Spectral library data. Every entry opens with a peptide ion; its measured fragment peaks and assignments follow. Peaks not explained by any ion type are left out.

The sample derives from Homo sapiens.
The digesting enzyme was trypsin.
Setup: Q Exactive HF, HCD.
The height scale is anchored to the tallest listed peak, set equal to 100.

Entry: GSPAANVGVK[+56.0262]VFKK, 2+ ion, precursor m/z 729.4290
120.081  13 <imm. F>, 129.103  41 <y1-H2O>, 130.086  11 <y1-NH3>, 141.102  20 <PA-CO internal>, 147.113  18 <y1>
169.097  40 <PA internal>, 214.118  12 <a3>, 224.104  18 <b3-H2O>, 240.135  29 <PAA internal>, 242.114  12 <b3>
275.208  16 <y2>, 276.171  11 <FK internal>, 285.156  10 <a4>, 313.151  20 <b4>, 341.219  10 <GVK[+56.0262] internal>
354.178  25 <PAAN internal>, 356.194  7 <a5>, 366.180  12 <b5-H2O>, 384.189  17 <b5>, 422.277  21 <y3>
440.290  10 <VGVK[+56.0262] internal>, 453.247  18 <PAANV internal>, 481.204  10 <b6-NH3>, 521.346  12 <y4>, 573.360  17 <y10 2+>
579.289  7 <b7-H2O>, 580.272  11 <b7-NH3>, 597.299  9 <b7>, 608.874  7 <y11 2+>, 648.888  16 <y12-NH3 2+>
657.402  100 <y12 2+>, 705.468  20 <y5>, 720.431  9 <parent-H2O 2+>, 720.921  10 <parent-NH3 2+>, 804.539  8 <y6>
861.557  97 <y7>, 960.628  31 <y8>, 1057.639  7 <y9-NH3>, 1074.670  52 <y9>, 1145.707  48 <y10>
1216.745  18 <y11>
ID confidence: 0.90

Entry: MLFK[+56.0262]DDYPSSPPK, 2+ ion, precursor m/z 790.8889
120.082  35 <imm. F>, 129.103  7 <y1-H2O>, 130.087  3 <y1-NH3>, 136.076  4 <imm. Y>, 147.114  6 <y1>
217.138  68 <a2>, 226.156  4 <y2-H2O>, 244.167  24 <y2>, 245.133  38 <b2>, 300.156  6 <K[+56.0262]D internal>
323.210  6 <y3-H2O>, 332.199  16 <FK[+56.0262] internal>, 341.220  100 <y3>, 392.202  6 <b3>, 410.241  3 <y4-H2O>
415.183  7 <K[+56.0262]DD internal>, 428.250  11 <y4>, 445.284  4 <LFK[+56.0262] internal>, 447.225  10 <FK[+56.0262]D internal>, 515.288  3 <y5>
576.323  4 <b4>, 578.250  5 <K[+56.0262]DDY internal>, 594.327  3 <y6-H2O>, 595.298  11 <y10 2+>, 612.337  46 <y6>
668.828  6 <y11 2+>, 691.358  3 <b5>, 775.402  28 <y7>, 890.431  16 <y8>, 969.452  4 <b7>
1005.458  57 <y9>, 1189.579  27 <y10>, 1336.647  19 <y11>
ID confidence: 0.90

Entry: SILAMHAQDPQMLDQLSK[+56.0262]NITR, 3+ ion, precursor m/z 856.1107
201.124  15 <b2>, 226.120  23 <PQ internal>, 229.118  7 <LD internal>, 244.093  9 <QD internal>, 276.169  20 <y2>
385.245  6 <b4>, 387.729  6 <y6 2+>, 389.252  7 <y3>, 452.189  8 <HAQD internal>, 488.219  6 <QMLD internal>
503.296  23 <y4>, 596.795  17 <b11 2+>, 653.339  11 <b6>, 662.311  9 <b12 2+>, 687.419  21 <y5>
724.378  6 <b7>, 767.354  8 <b14-H2O 2+>, 774.450  100 <y6>, 852.438  23 <b8>, 887.532  40 <y7>
967.471  60 <b9>, 998.558  14 <y8-NH3>, 1015.597  28 <y8>, 1064.530  11 <b10>, 1113.587  10 <y9-NH3>
1130.621  65 <y9>, 1192.578  35 <b11>, 1243.706  26 <y10>, 1323.610  17 <b12>, 1374.744  12 <y11>
ID confidence: 0.90